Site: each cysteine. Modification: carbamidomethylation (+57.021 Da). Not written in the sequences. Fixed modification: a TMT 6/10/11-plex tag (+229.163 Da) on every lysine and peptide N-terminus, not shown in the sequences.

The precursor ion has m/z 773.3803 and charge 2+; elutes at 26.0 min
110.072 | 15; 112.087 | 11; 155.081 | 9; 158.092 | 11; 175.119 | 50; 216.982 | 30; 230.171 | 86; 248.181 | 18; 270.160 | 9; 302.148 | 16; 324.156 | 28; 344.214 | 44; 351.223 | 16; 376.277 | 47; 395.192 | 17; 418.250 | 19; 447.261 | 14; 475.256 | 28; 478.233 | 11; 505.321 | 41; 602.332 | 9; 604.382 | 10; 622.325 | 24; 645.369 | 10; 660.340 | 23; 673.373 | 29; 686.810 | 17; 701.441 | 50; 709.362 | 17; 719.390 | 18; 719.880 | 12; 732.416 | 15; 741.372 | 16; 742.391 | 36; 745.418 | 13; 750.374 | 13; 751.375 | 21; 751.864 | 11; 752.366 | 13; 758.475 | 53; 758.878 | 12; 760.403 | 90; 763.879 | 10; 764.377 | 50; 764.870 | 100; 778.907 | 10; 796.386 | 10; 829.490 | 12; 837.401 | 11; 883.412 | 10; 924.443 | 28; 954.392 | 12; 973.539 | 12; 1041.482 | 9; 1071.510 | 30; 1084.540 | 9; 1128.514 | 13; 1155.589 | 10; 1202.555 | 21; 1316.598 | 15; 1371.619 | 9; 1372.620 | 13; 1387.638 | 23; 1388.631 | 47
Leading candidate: NMFSSSGTSVSGR
Reliability: 99%
Molecular formula: C60[13C]4H105N18[15N]O23S; Intensity explained: 41%; From protein: Nuclear pore complex protein Nup153 (Nup153, P49791); Protein's organism: Rattus norvegicus; Observed mass: 1544.746 Da; Order not shown by the fragments: G7-T8, V10-G12
Fragment matches: immonium R-NH3 at 112.087, y1-NH3 at 158.092, y1 at 175.119, tag ion at 230.171, y3-NH3 at 302.148, b1 at 344.214, a2 at 447.261, b2 at 475.256, b3 at 622.325, b4 at 709.362, y8 at 750.374, parent-H2O(2+) at 764.377, parent-NH3(2+) at 764.870, b5 at 796.386, y9 at 837.401, b6 at 883.412, y10 at 924.443, b8 at 1041.482, y11 at 1071.510, b9 at 1128.514, y12 at 1202.555, b12 at 1371.619, b12 13C at 1372.620

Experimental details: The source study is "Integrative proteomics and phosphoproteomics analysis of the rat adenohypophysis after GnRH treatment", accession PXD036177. The material is from Rattus norvegicus. Enzymatic digestion was performed using trypsin. Spectra were acquired by HCD fragmentation; the instrument was Q Exactive HF.